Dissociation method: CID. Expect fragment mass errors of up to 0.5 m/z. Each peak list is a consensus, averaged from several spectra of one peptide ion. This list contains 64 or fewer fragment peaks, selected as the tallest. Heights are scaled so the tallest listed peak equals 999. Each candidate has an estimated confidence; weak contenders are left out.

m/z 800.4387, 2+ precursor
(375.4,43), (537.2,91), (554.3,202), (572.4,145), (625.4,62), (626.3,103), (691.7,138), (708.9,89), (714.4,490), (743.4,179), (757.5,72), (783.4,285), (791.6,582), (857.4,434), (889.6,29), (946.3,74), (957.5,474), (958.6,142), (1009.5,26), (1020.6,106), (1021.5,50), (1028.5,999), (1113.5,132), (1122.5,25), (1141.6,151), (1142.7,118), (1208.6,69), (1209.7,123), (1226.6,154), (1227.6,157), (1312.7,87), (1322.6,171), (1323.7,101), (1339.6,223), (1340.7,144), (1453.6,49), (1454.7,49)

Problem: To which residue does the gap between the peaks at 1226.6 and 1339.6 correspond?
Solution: Taking the difference yields 113.0, in agreement with leucine or isoleucine (L/I), residue mass 113.1.

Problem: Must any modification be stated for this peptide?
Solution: No, nothing to report.

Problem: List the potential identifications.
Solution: SLSGNIANEINLINK - 99%

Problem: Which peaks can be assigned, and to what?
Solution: {"b6-18": 554.3, "b6": 572.4, "b7-18": 625.4, "b7-17": 626.3, "y6": 714.4, "prec-18^2": 791.6, "y8": 957.5, "y8 13C": 958.6, "y9": 1028.5, "b11": 1113.5, "y10": 1141.6, "y10 13C": 1142.7, "b12-18": 1208.6, "b12": 1226.6, "y12": 1312.7, "b13-17": 1322.6, "b13-17 13C": 1323.7, "b13": 1339.6, "b13 13C": 1340.7, "b14": 1453.6, "b14 13C": 1454.7}

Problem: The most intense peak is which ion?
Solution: m/z 1028.5 is due to y9, that is, the last 9 residues (ANEINLINK), charge 1+.

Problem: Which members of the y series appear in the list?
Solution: y6, y8, y9, y10 and y12.